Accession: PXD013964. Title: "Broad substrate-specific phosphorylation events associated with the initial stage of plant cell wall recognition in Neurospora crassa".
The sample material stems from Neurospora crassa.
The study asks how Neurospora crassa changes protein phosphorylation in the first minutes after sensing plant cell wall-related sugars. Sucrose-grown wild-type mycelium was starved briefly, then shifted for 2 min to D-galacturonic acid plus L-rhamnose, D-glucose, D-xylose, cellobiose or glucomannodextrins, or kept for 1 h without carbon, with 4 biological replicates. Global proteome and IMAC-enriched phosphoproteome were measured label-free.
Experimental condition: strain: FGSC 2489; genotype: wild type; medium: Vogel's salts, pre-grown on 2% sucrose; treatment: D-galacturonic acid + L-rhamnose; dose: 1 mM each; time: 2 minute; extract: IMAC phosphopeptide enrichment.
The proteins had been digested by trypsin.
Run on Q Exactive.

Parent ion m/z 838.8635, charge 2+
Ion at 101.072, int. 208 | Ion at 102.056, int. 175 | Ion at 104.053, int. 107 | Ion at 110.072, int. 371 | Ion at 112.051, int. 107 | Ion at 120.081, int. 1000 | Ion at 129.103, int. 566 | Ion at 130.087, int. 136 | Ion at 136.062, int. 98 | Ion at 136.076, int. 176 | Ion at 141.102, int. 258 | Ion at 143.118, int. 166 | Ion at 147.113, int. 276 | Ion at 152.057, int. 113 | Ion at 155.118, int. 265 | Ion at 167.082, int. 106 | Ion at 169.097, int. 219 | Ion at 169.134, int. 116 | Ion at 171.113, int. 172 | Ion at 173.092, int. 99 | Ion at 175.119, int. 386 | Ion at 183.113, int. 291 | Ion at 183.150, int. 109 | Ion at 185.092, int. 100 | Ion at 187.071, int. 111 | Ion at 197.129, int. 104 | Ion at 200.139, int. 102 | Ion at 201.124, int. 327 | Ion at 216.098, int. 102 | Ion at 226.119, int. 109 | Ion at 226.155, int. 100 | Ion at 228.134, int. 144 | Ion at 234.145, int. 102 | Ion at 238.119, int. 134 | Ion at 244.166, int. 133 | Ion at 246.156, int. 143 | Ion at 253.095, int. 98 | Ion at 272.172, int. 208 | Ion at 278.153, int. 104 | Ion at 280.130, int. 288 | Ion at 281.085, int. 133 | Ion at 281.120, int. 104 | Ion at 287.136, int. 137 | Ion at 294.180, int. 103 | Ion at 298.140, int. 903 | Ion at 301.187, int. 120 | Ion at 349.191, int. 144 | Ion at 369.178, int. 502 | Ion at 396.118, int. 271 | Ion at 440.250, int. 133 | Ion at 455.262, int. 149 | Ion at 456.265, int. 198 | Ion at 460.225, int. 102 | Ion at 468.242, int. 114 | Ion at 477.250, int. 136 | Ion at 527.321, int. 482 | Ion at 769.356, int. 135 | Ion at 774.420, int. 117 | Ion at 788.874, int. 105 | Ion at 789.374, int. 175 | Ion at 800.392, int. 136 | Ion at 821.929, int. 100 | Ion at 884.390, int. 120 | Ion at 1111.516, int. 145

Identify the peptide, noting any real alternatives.
S[Phospho]LDAVNLDYEQAMK (confidence 99%)

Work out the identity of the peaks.
imm Q = 101.07, imm E = 102.06, imm M = 104.05, y1-H2O = 129.10, y1-NH3 = 130.09, imm Y = 136.08, y1 = 147.11, b2-H3PO4 = 183.11, a2 = 253.10, y2 = 278.15, b3-H3PO4 = 298.14, y3 = 349.19, b4-H3PO4 = 369.18, b3 = 396.12, y4-NH3 = 460.23, b5-H3PO4 = 468.24, y4 = 477.25, y6 = 769.36, y7 = 884.39, y9 = 1111.52

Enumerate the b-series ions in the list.
b3.

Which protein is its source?
DUF7357 domain-containing protein (NCU07187, V5ILS4), residues 1397 to 1410.